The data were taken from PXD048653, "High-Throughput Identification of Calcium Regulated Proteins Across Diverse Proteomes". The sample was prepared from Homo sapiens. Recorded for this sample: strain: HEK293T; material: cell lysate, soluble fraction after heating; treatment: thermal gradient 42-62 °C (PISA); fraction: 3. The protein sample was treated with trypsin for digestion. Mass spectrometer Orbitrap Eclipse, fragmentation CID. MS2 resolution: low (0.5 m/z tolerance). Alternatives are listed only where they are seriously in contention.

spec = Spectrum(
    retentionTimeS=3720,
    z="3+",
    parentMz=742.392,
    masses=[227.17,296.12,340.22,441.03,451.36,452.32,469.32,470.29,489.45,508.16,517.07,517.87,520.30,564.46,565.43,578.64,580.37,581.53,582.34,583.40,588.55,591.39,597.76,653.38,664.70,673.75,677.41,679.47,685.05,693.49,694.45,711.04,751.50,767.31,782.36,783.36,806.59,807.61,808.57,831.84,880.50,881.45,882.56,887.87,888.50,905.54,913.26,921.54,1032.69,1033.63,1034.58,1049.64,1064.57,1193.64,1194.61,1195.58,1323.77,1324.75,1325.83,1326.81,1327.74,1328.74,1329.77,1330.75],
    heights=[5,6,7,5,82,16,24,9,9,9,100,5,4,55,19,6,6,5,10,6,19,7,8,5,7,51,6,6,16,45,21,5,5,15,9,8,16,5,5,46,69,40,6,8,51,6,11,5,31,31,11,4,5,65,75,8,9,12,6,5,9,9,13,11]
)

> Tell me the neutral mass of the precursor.
Evaluating 3 × (m/z − 1.00728) gives 2224.154 Da.

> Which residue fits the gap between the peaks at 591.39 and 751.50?
Between the peaks lies a gap of 160.11, matching cysteine (C) with carbamidomethylation, for which the residue mass is 160.03.

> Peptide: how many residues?
Length: 14 residues.

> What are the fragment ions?
m/z 451.36: y(1)
m/z 452.32: y(1) isotope
m/z 489.45: b(6)++
m/z 517.07: y(6)++
m/z 520.30: b(2)
m/z 564.46: y(2)
m/z 565.43: y(2) isotope
m/z 588.55: b(8)-H2O++
m/z 591.39: b(3)
m/z 673.75: y(9)++
m/z 693.49: y(3)
m/z 694.45: y(3) isotope
m/z 751.50: b(4)
m/z 767.31: b(11)++
m/z 806.59: y(4)
m/z 807.61: y(4) isotope
m/z 831.84: b(12)++
m/z 880.50: b(5)
m/z 881.45: b(5) isotope
m/z 887.87: b(13)++
m/z 1032.69: y(6)
m/z 1064.57: b(7)
m/z 1193.64: b(8)

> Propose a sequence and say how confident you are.
(+304.21)-SQAC(+57.02)EPSEPEIEIK(+304.21)
Est. probability: 99%

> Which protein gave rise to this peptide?
DNA (cytosine-5)-methyltransferase 1 (DNMT1, P26358), residues 1122 to 1135.